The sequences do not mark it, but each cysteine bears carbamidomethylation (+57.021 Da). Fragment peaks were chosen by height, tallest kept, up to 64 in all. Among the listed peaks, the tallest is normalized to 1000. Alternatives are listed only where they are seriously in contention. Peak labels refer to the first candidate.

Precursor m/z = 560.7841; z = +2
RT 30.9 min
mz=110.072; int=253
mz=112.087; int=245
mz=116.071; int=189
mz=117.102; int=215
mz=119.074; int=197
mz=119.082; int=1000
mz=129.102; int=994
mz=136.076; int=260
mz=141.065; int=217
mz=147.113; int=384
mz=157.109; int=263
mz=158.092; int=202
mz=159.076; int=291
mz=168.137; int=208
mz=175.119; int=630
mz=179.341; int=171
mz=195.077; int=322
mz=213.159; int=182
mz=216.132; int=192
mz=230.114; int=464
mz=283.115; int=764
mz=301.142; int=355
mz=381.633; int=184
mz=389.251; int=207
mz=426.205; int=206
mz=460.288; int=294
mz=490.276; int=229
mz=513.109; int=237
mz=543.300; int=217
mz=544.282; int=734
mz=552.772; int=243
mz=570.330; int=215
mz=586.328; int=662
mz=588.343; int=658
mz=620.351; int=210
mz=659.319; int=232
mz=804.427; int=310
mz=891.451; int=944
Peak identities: 175.12 [y1] | 389.25 [y3] | 460.29 [y4] | 588.34 [y5] | 804.43 [y7] | 891.45 [y8] | 230.11 [b2] | 157.11 [y1-H2O] | 158.09 [y1-NH3] | 112.09 [imm R-NH3]
Putative peptide: TQSTDQALTR
Certainty: high, 99%
Calculated mass: 1119.5520 Da | Matched intensity: 31% | Bonds covered: 6 of 9 | Measured neutral mass: 1119.554 Da | Residues the ladder does not order: T1-Q2, T4-D5, L8-T9

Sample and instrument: Sample source (organism): Arabidopsis thaliana. The proteins were cleaved with trypsin. The peptide ions were fragmented by HCD; the mass spectrometer was Q Exactive Plus.